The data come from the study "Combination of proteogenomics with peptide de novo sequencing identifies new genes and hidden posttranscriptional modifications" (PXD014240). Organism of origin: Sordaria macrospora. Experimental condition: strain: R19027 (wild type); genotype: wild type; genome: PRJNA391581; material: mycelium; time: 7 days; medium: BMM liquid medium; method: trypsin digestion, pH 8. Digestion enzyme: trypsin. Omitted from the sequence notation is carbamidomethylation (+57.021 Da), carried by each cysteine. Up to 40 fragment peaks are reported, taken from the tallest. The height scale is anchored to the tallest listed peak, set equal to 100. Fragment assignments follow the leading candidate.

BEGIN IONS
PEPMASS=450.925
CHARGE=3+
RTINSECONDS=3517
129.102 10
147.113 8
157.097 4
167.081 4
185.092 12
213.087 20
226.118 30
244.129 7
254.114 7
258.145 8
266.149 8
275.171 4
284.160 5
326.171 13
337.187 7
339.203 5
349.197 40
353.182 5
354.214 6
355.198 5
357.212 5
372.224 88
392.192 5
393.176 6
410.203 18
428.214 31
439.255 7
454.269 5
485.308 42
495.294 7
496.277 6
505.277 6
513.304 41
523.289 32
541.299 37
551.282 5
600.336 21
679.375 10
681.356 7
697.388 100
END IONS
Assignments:
y1 +K: 147.113
y2 +Q: 275.171
y3 +P: 372.224
y4 +L: 485.308
y5 +D: 600.336
y6 +P: 697.388
y6++: 349.197
b2 +SP: 185.092
b5 +SVG: 428.214
b6 +I: 541.299
y1-H2O: 129.102
y2-NH3: 258.145
y3-H2O: 354.214
y3-NH3: 355.198
y6-H2O: 679.375
b2-H2O: 167.081
b3-H2O: 254.114
b4-H2O: 353.182
b5-H2O: 410.203
b6-H2O: 523.289
a2: 157.097
a3: 244.129
a6: 513.304
int(PD): 213.087
int(PQ): 226.118
int(PSV-H2O): 266.149
int(PSV): 284.160
int(LPD): 326.171
int(LPQ): 339.203
int(SVGI): 357.212
int(ILPD): 439.255
int(PSVGI): 454.269
int(PDLPQ): 551.282
Top hit: SPSVGILPDLPQK (near certain, 99%)
Modified residues: none
Molecular formula: C61H103N15O19
Intensity explained: 94%
Bond coverage: 9 of 12
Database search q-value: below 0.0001
Taxon: Sordaria macrospora
Measured neutral mass: 1349.753 Da
Order not fixed by the main ion series: S1-P2, S3-G5